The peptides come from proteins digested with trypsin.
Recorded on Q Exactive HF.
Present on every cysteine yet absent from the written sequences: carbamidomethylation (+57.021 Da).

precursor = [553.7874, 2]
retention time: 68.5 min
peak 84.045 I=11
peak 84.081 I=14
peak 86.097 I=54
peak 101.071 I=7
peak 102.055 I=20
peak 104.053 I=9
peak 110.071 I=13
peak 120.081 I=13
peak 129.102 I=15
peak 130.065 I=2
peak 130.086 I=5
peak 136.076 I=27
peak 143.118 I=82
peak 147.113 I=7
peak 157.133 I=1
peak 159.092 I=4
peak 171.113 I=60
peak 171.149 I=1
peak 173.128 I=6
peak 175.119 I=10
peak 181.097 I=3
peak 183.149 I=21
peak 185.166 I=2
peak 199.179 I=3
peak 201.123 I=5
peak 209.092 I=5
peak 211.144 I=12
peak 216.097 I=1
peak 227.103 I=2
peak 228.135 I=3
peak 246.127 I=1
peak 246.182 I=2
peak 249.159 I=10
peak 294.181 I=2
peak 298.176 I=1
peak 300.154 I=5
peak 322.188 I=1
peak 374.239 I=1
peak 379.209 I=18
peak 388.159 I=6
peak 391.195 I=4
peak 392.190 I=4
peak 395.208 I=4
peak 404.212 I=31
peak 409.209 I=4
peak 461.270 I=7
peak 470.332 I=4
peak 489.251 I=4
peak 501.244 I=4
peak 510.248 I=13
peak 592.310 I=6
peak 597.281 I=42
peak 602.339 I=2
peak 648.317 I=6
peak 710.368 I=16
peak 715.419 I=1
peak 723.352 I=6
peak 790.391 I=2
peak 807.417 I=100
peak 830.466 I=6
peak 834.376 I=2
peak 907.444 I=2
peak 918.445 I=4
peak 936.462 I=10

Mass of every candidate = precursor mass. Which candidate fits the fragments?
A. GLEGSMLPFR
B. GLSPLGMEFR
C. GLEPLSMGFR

Answer: C, GLEPLSMGFR. b and y ions matched: 7 for A, 4 for B and 11 for C.

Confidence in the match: 99%
Fragment ions:
  175.119 y1 +R
  322.188 y2 +F
  379.209 y3 +G
  510.248 y4 +M
  597.281 y5 +S
  710.368 y6 +L
  807.417 y7 +P
  404.212 y7^2
  936.462 y8 +E
  171.113 b2 +GL
  300.154 b3 +E
  790.391 y7-NH3
  395.208 y7-H2O^2
  918.445 y8-H2O
  143.118 a2
  173.128 LS-CO internal
  183.149 PL-CO internal
  201.123 LS internal
  209.092 EP-H2O internal
  211.144 PL internal
  227.103 EP internal
  298.176 PLS internal
  84.045 Imm-E-H2O
  86.097 Imm-L/I
  102.055 Imm-E
  104.053 Imm-M
  120.081 Imm-F
Looks chimeric with: SYHIFYQMMSGAVK, 3+, precursor 554.60. Ions: y1 147.113, y2 246.182, y4 374.239, b3 388.159, y5 461.270, b4 501.244, y6 592.310, b5 648.317, y7 723.352